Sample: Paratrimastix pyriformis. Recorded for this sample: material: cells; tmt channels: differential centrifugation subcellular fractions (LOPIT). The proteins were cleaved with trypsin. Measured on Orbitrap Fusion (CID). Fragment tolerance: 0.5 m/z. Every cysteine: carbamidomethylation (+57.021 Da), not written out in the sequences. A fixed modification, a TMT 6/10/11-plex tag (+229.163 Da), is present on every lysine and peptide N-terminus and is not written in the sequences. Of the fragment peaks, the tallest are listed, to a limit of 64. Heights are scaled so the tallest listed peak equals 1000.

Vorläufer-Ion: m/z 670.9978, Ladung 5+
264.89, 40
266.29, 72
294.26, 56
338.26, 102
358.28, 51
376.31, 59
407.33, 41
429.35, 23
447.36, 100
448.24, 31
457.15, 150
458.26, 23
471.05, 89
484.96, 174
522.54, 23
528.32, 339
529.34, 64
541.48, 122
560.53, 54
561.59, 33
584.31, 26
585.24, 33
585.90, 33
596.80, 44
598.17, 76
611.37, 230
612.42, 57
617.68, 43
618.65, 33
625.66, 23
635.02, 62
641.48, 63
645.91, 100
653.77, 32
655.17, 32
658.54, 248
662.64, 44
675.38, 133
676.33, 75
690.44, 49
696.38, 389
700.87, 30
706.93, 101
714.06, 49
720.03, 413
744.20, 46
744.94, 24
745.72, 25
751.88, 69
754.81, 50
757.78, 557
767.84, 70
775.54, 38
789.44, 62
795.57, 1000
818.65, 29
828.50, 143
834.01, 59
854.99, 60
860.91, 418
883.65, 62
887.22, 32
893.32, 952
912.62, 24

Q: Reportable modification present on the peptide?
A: Yes. Present: oxidation on M4.

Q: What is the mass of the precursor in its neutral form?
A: That works out to 3349.953 Da: (m/z − 1.00728) × 5.

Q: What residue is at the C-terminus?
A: Lysine, symbol K.

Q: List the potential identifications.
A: QVAM[+15.9949]PPVLLAPIRPDIVHFVHTNLAK
Certainty: 0.99

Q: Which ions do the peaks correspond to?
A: 376.31: y1, 447.36: y2, 560.53: y3, 775.54: y5, 912.62: y6, 696.38: y16+++, 720.03: y17+++, 757.78: y18+++, 795.57: y19+++, 828.50: y20+++, 457.15: b2, 528.32: b3, 675.38: b4, 484.96: b7++, 541.48: b8++, 860.91: y13++ or y21+++, 893.32: b22+++ or y22+++, 448.24: y2 isotope, 458.26: b2 isotope, 529.34: b3 isotope, 676.33: b4 isotope

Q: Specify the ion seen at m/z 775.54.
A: The peak at m/z 775.54 is the ion y5, which here means the last 5 residues (TNLAK), charge 1+.